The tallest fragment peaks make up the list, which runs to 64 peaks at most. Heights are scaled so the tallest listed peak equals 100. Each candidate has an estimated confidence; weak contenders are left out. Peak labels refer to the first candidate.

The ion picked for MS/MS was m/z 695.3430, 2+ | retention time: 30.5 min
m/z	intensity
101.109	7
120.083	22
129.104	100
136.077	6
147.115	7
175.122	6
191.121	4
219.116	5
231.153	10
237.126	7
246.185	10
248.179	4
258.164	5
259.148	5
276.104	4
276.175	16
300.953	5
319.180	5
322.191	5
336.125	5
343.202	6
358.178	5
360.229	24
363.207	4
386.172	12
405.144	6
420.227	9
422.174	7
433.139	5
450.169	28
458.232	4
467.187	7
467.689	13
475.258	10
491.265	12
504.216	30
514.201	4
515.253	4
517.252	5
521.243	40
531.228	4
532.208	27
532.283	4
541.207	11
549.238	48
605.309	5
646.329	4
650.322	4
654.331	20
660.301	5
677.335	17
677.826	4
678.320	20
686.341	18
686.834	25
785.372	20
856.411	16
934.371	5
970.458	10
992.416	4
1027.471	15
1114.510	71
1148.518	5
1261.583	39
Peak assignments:
y(1)+: 175.122
y(3)+: 319.180
y(5)+: 491.265
y(6)+: 654.331
y(7)+: 785.372
y(8)+: 856.411
y(10)+: 1027.471
y(11)+: 1114.510
y(12)+: 1261.583
b(2)+: 276.175
b(3)+: 363.207
b(4)+: 420.227
b(6)+: 605.309
b(9)+: 970.458
y(11)-NH3++: 549.238
b(2)-H2O+: 258.164
b(2)-NH3+: 259.148
b(5)-NH3+: 517.252
a(1)+: 101.109
a(2)+: 248.179
prec-H2O++: 686.341
prec-NH3++: 686.834
Imm-F: 120.083
Imm-Y: 136.077
Sequence: KFSGNAMYATSGR (prob. 99%)
Calculated monoisotopic mass: 1388.6507 Da
Error: +14.9 ppm
Share of listed intensity explained: 45%
Bond coverage: 11 of 12
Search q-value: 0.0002

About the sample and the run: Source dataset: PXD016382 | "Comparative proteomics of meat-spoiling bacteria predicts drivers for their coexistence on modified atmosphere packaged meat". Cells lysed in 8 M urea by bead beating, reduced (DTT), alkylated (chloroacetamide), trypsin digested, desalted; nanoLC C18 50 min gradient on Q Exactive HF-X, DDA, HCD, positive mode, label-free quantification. The proteins were cleaved with trypsin. Instrument: Q Exactive HF-X (fragmentation by HCD).